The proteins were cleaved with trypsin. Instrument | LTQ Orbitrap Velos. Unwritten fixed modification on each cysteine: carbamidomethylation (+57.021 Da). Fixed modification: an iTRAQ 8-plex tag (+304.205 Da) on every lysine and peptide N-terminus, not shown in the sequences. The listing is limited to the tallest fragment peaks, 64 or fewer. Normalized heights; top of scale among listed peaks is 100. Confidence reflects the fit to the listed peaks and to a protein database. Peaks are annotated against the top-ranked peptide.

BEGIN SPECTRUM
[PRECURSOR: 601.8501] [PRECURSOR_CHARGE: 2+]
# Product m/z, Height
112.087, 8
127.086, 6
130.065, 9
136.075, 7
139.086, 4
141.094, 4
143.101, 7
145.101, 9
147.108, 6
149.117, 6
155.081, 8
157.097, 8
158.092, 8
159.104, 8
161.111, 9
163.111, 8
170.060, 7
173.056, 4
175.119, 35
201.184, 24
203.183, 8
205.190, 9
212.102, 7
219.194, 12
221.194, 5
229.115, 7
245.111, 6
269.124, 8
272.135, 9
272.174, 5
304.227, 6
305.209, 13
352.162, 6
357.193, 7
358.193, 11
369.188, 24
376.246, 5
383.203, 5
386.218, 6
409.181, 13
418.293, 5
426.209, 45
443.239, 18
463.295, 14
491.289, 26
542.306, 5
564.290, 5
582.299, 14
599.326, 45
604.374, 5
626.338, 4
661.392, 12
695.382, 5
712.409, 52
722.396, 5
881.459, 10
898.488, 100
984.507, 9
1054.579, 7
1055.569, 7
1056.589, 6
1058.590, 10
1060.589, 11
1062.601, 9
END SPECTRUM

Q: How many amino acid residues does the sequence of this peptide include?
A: The peptide is 8 residues long.

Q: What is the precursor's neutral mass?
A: 1201.686 Da, the result of (m/z minus 1.00728) times 2.

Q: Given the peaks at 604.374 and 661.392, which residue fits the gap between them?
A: For a gap of 57.018, the match is glycine (G), with residue mass 57.021.

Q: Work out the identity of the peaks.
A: 175.119 is y1 +R, 386.218 is y3 +PN, 443.239 is y4 +G, 542.306 is y5 +V, 599.326 is y6 +G, 712.409 is y7 +I, 491.289 is b1 +W, 604.374 is b2 +I, 661.392 is b3 +G, 158.092 is y1-NH3, 272.135 is y2-NH3, 369.188 is y3-NH3, 426.209 is y4-NH3, 582.299 is y6-NH3, 695.382 is y7-NH3, 463.295 is a1, 127.086 is int(GP-CO), 155.081 is int(GP), 157.097 is int(GV), 212.102 is int(PN), 269.124 is int(GPN), 112.087 is imm(R-NH3)

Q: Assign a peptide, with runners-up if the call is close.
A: WIGVGPNR
Match confidence: 99%

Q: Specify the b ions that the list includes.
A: b1, b2 and b3.

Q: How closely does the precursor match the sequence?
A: -1.5 ppm, based on a calculated m/z of 601.8510.